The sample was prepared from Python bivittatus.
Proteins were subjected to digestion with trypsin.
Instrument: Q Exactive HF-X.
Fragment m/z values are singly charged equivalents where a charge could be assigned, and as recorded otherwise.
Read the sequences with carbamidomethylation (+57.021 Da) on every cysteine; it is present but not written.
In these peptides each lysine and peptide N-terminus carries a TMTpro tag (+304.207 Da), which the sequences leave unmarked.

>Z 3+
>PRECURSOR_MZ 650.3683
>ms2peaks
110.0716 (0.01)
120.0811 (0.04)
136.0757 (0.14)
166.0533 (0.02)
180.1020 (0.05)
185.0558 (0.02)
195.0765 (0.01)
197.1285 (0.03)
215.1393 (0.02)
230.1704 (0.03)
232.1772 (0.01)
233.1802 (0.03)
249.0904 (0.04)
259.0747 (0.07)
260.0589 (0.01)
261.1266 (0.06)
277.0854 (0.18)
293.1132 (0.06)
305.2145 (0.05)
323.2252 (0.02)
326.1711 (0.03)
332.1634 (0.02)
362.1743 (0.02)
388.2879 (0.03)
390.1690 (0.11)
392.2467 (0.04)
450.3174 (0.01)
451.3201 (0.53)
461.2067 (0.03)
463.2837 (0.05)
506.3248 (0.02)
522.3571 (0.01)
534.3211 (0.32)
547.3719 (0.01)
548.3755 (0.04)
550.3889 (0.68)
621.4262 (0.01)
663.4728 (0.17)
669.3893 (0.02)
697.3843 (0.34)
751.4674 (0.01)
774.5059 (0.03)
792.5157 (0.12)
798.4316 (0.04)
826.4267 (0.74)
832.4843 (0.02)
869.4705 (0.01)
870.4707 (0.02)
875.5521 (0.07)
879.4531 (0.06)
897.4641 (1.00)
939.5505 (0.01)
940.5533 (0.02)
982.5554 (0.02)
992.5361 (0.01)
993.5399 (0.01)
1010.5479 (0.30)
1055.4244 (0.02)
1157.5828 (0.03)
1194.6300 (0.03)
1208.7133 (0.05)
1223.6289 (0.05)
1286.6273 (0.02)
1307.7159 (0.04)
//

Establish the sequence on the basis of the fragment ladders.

With a charge of 3+, the precursor at m/z 650.3683 amounts to 1948.083 Da as a neutral molecule.

Starting from water plus a proton (19.018), the y series reads from the C-terminus:
y1 451.3201: +432.3023 = K(+304.21)
y2 550.3889: +99.0688 = V
y3 663.4728: +113.0839 = L/I
y4 792.5157: +129.0429 = E
y5 939.5505: +147.0348 = M(+15.99)
What remains between the final y ion and the whole peptide (MH+)? 1009.54 = an unread stretch

Beginning at a proton (1.007), read the b ions from the N-terminus:
b1 392.2467: +391.2394 = S with the terminal +304.21
b2 463.2837: +71.0370 = A
b3 534.3211: +71.0374 = A
b4 697.3843: +163.0632 = Y
b5 826.4267: +129.0424 = E
b6 897.4641: +71.0374 = A
b7 1010.5479: +113.0838 = L/I
b8 1157.5828: +147.0349 = M(+15.99)
b9 1286.6273: +129.0445 = E
Gap between the last b ion and the whole peptide (MH+, less water): 644.45 = an unread stretch

Match = SAAYEALM[Oxidation]EIVK, mass (calc.) = 1948.084 Da. Note that the steps do not separate L from I.

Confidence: high
Identified fragments: y1+ at 451.3201 | y2+ at 550.3889 | y3+ at 663.4728 | y4+ at 792.5157 | y5+ at 939.5505 | b1+ at 392.2467 | b2+ at 463.2837 | b3+ at 534.3211 | b4+ at 697.3843 | b5+ at 826.4267 | b6+ at 897.4641 | b7+ at 1010.5479 | b8+ at 1157.5828 | b9+ at 1286.6273 | y4-H2O+ at 774.5059 | y5-CH4SO+ at 875.5521 | b6-H2O+ at 879.4531 | b7-H2O+ at 992.5361 | a3+ at 506.3248 | a4+ at 669.3893 | a5+ at 798.4316 | a6+ at 869.4705 | a7+ at 982.5554 | internal-M[Oxidation]E-CO at 249.0904 | internal-M[Oxidation]E-H2O at 259.0747 | internal-LM[Oxidation] at 261.1266 | internal-M[Oxidation]E at 277.0854 | internal-YE at 293.1132 | internal-ALM[Oxidation] at 332.1634 | internal-LM[Oxidation]E at 390.1690 | internal-EALM[Oxidation] at 461.2067 | immonium Y at 136.0757 | cleaved tag at 305.2145 | a6+ iso1 at 870.4707 | b7-H2O+ iso1 at 993.5399